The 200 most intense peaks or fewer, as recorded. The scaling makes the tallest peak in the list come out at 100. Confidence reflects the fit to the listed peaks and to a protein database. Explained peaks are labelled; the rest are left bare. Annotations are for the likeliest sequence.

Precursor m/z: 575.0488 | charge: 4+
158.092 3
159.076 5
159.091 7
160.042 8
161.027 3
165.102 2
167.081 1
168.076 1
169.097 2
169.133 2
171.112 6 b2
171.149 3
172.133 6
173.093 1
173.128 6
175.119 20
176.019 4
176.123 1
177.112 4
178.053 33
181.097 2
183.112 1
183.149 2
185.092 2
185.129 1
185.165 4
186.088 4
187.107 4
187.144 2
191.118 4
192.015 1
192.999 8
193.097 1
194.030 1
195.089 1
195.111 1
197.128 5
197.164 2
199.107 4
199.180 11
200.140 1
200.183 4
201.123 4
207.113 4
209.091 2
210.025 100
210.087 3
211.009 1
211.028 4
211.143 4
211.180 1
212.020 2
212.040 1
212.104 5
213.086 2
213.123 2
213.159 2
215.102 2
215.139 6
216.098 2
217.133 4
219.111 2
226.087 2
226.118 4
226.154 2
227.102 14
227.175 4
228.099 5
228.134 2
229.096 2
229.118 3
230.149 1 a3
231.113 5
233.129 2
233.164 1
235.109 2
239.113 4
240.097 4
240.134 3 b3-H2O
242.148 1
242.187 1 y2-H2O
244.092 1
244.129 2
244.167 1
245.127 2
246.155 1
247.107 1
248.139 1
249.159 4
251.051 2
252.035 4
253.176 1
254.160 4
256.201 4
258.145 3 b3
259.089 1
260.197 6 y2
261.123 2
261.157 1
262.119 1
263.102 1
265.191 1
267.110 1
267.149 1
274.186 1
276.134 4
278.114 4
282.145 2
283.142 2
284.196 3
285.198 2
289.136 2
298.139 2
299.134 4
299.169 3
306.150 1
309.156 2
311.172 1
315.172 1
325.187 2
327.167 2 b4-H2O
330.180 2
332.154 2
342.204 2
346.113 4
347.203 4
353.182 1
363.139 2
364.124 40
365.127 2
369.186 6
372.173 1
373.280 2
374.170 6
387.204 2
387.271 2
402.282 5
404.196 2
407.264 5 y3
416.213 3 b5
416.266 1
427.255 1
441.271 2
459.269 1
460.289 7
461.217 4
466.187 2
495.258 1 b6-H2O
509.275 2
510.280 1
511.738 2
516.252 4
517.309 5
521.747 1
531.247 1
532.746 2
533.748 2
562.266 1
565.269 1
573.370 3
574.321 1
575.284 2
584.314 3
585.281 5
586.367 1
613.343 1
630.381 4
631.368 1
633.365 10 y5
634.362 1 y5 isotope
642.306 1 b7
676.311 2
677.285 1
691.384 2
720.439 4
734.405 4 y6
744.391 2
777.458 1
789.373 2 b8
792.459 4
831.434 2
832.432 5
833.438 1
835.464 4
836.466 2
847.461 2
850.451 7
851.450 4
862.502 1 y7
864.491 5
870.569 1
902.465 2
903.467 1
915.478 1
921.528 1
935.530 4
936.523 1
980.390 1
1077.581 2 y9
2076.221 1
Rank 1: VASSAPEFQFGVTNKTPEFLK, 90%
PTMs: none | Elemental formula: C106H161N25O32 | Bond coverage: 11 of 20 | Order not shown by the fragments: V1-A2, S4-A5, P6-E7, Q9-V12, T13-N14, P17-E18, L20-K21

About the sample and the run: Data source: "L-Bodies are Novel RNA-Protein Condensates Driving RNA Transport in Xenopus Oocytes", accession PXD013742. Source species: Xenopus laevis. The study isolates L-bodies, RNA-protein condensates involved in RNA localization in Xenopus oocytes, and characterizes their proteome. Cross-linked stage II oocyte lysate was separated by size-exclusion chromatography, and void-volume fraction pools were immunoprecipitated with antibodies against an hnRNP protein or Staufen, or with control IgG, for LC-MS/MS. Sample details: material: oocyte lysate, cross-linked, size-exclusion void-volume fractions; time: stage II oocyte; treatment: control IgG immunoprecipitation. Proteins were digested with trypsin. Measured on Q Exactive.